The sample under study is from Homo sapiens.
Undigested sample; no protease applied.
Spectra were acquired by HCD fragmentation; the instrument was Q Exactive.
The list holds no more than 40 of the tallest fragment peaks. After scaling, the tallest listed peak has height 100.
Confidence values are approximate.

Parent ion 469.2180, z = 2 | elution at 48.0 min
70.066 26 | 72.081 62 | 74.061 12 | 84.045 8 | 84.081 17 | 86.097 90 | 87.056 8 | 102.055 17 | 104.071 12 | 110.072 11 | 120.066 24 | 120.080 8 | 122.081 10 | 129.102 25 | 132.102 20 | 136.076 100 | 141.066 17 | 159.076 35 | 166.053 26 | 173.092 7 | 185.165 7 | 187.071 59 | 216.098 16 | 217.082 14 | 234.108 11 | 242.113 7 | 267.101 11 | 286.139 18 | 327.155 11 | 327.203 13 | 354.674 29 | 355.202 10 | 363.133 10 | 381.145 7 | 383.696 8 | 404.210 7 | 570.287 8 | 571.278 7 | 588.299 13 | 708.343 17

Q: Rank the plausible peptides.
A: {"GEYPSGINT": "99%"}

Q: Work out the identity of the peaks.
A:
136.076,imm Y
86.097,imm L/I
187.071,b2+
159.076,a2+
70.066,imm P
120.066,y1+
102.055,y1-H2O+
216.098,y2-H2O+
217.082,y2-NH3+
588.299,y6+
74.061,imm T
234.108,y2+
87.056,imm N
84.045,imm E-H2O
570.287,y6-H2O+
571.278,y6-NH3+
242.113,int PSG
404.210,y4+

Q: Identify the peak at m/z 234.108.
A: At m/z 234.108 the ion is y2+, which denotes the last 2 residues (NT), charge 1+.

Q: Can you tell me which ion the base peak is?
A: That's imm Y at m/z 136.076, in other words the immonium ion of tyrosine.

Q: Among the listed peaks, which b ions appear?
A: b2.

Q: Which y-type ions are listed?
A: y1, y2, y4 and y6.